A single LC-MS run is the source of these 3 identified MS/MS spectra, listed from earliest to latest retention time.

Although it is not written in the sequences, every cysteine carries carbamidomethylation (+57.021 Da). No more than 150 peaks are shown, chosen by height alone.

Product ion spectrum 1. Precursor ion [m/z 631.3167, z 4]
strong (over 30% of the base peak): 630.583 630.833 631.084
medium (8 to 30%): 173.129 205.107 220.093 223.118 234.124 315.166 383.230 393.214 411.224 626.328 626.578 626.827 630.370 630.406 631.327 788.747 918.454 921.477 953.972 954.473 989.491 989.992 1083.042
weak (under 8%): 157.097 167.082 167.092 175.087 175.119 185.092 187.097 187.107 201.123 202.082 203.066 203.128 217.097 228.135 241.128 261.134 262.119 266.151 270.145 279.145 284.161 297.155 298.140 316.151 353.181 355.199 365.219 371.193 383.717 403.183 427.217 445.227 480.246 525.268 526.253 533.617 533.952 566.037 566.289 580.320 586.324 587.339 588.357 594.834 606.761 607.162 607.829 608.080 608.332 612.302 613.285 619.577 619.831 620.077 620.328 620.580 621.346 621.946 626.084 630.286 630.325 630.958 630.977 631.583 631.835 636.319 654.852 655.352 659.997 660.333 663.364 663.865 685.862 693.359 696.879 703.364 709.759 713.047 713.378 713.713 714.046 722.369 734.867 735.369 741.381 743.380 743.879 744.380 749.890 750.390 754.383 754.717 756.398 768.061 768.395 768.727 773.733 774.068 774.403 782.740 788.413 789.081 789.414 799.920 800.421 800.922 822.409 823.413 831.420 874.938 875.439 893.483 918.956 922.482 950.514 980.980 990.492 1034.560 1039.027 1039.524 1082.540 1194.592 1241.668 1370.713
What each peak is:
175.119 → y1 +R
580.320 → y5
950.514 → y8 +QNK
1241.668 → y10 +YK
621.346 → y10²⁺
1370.713 → y11 +E
685.862 → y11²⁺
749.890 → y12²⁺ +Q
831.420 → y13²⁺ +Y
874.938 → y14²⁺ +S
918.454 → y15²⁺ +S
953.972 → y16²⁺ +A
636.319 → y16³⁺
989.491 → y17²⁺ +A
659.997 → y17³⁺
1039.027 → y18²⁺ +V
1082.540 → y19²⁺ +S
754.383 → y20³⁺ +P
566.037 → y20⁴⁺
262.119 → b2 +NF
741.381 → y12-NH3²⁺
980.980 → y17-NH3²⁺
234.124 → a2
266.151 → PSV-H2O internal
284.161 → PSV internal
355.199 → PSVA internal
566.289 → y20⁴⁺ M+1
660.333 → y17³⁺ M+1
750.390 → y12²⁺ M+1
754.717 → y20³⁺ M+1
875.439 → y14²⁺ M+1
918.956 → y15²⁺ M+1
954.473 → y16²⁺ M+1
989.992 → y17²⁺ M+1
990.492 → y17²⁺ M+2
1039.524 → y18²⁺ M+1
1083.042 → y19²⁺ M+1
Ranking:
  NFPSVAASSYQEYKQNKGYGKR 99%
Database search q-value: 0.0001
Measured neutral mass: 2521.238 Da

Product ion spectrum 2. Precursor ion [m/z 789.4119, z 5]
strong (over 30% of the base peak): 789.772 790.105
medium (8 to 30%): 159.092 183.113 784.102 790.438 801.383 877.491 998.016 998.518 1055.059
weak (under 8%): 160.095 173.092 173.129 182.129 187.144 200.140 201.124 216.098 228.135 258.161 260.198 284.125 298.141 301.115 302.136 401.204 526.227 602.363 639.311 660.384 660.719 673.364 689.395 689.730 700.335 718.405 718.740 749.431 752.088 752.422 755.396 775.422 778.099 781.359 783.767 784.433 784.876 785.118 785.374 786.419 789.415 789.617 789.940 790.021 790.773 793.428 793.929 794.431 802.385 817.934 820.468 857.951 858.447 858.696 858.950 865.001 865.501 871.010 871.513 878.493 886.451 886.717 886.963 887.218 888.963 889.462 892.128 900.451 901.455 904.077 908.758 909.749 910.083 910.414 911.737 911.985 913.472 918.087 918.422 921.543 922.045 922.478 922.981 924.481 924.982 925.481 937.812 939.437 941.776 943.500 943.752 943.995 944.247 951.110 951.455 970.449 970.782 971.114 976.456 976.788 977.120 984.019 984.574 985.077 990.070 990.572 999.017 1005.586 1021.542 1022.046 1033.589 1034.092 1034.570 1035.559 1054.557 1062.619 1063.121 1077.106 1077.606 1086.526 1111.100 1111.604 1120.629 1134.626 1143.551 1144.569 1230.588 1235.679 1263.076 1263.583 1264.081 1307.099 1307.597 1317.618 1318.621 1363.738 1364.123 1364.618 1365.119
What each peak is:
602.363 → y5
749.431 → y6 +F
820.468 → y7 +A
877.491 → y8 +G
1005.586 → y9 +K
793.428 → y15²⁺
857.951 → y16²⁺ +E
1021.542 → y19²⁺ +AKQ
173.092 → b2 +AT
302.136 → b3 +E
401.204 → b4 +V
913.472 → y17-NH3²⁺
284.125 → b3-H2O
789.415 → precursor⁵⁺
216.098 → GTG internal
159.092 → imm. W
160.095 → imm. W M+1
789.617 → precursor⁵⁺ M+1
793.929 → y15²⁺ M+1
794.431 → y15²⁺ M+2
858.447 → y16²⁺ M+1
858.950 → y16²⁺ M+2
878.493 → y8 M+1
1022.046 → y19²⁺ M+1
Ranking:
  ATEVIYKNTLHCWATIAKQEGTGAFFKGAFSNILR 90%
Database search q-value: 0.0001
Measured neutral mass: 3942.023 Da
Probable second peptide in the scan: SAYSQMLIGVSSGWVTGYTTMK (3+), giving y6 700.335, b7 781.359, y7 801.383, y8 900.451, y9 1086.526, y10 1143.551, y11 1230.588, y12 1317.618

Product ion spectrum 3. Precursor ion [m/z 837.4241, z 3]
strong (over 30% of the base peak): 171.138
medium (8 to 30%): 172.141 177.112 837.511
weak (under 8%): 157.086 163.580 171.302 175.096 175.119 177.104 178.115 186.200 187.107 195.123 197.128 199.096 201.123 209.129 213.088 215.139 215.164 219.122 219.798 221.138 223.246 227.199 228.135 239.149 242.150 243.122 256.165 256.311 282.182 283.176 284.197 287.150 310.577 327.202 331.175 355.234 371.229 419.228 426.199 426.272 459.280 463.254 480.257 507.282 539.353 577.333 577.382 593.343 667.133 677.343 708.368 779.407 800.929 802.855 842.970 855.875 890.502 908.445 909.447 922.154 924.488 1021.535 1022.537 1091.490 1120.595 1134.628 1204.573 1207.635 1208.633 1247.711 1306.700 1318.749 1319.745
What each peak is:
175.119 → y1 +R
480.257 → y4 +GTF
593.343 → y5 +L
708.368 → y6 +D
779.407 → y7 +A
908.445 → y8 +E
1021.535 → y9 +L
1120.595 → y10 +V
1207.635 → y11 +S
1306.700 → y12 +V
1091.490 → b11
1204.573 → b12 +L
909.447 → y8 M+1
1022.537 → y9 M+1
1208.633 → y11 M+1
Ranking:
  STSSVESNLEGLVSVLEADLGTFR 90%
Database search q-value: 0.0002
Measured neutral mass: 2509.250 Da

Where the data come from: The sample comes from Drosophila melanogaster. Ovaries lysed in SDS, acetone precipitated, urea denatured, reduced, alkylated, trypsin digested; biotinylated peptides enriched on streptavidin beads and eluted with acetonitrile/TFA; label-free LC-MS/MS on Orbitrap Eclipse. The sample was digested using trypsin. The mass spectrometer used was Orbitrap Eclipse, with HCD as the fragmentation method.